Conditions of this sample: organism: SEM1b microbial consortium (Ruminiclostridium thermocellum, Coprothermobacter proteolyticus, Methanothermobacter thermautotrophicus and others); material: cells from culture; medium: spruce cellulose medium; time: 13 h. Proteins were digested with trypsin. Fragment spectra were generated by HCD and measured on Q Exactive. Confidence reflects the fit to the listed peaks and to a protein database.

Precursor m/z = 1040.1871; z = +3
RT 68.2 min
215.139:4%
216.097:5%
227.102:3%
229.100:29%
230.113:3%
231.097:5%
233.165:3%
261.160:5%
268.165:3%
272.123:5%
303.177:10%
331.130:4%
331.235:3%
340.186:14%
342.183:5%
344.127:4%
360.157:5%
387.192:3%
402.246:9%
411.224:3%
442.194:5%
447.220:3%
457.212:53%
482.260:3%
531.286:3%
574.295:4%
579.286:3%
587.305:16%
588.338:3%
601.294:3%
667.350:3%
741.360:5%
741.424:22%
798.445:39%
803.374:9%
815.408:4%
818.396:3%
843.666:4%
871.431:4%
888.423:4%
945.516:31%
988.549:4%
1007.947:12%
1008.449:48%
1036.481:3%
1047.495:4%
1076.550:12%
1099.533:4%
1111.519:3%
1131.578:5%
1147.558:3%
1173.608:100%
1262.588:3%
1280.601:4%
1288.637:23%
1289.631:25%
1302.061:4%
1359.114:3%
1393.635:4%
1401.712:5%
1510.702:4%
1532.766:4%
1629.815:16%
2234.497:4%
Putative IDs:
- LFTEQTWGTQSPLPMLDPMFGPIEVGAR (90%)
Mass error: +2.9 ppm | Backbone bonds with an ion: 13 of 27 | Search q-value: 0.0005 | Protein match: Membrane protease subunit, stomatin/prohibitin family, contains C-terminal Zn-ribbon domain (Cthe_1756, A3DG98) | Protein's organism: Acetivibrio thermocellus | Order taken from the database: L1-F2, T3-L13, P22-I23, G26-R28
Annotated peaks:
216.097,internal QS
229.100,internal PM
230.113,internal QT
231.097,internal TE
233.165,a2
261.160,b2
268.165,internal GPI
303.177,y3
340.186,internal PIE
342.183,internal LPM
344.127,internal DPM
360.157,internal MLD
402.246,y4
457.212,internal PMLD
531.286,y5
587.305,y11(2+)
601.294,b5-H2O
667.350,internal PLPMLD
741.424,y7
798.445,y8
815.408,y15(2+)
888.423,b7-H2O
945.516,y9
1076.550,y10
1173.608,y11
1288.637,y12
1289.631,y12 isotope
1401.712,y13
1532.766,y14
1629.815,y15